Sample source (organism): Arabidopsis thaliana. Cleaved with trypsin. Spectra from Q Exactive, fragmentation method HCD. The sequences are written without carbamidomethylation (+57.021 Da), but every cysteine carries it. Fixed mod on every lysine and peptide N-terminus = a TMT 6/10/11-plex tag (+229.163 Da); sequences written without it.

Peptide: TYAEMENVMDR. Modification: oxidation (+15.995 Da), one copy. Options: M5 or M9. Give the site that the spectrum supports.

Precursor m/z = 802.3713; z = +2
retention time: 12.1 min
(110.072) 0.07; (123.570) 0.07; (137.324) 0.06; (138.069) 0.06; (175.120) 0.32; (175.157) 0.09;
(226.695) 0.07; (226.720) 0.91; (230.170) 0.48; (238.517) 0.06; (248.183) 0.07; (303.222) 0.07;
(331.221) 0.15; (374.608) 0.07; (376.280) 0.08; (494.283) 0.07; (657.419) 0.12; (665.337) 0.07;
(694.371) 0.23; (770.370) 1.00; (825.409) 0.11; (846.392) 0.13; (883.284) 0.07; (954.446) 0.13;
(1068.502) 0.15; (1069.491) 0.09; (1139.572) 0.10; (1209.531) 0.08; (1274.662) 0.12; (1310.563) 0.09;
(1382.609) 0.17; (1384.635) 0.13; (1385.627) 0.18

ion(s): b5 at 825.409, b6 at 954.446 and b7 at 1068.502 | fits: M9 | does not fit: M5. The modified residue is M9: TYAEMENVM(+15.99)DR.

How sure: very likely
Peak annotations: y1 175.12, b1 331.22, b2 494.28, b4 694.37, b5 825.41, b6 954.45, b7 1068.50, y7-CH4SO 846.39, y10-CH4SO 1209.53, a1 303.22, prec-CH4SO++ 770.37, intact tag 230.17, b7 13C 1069.49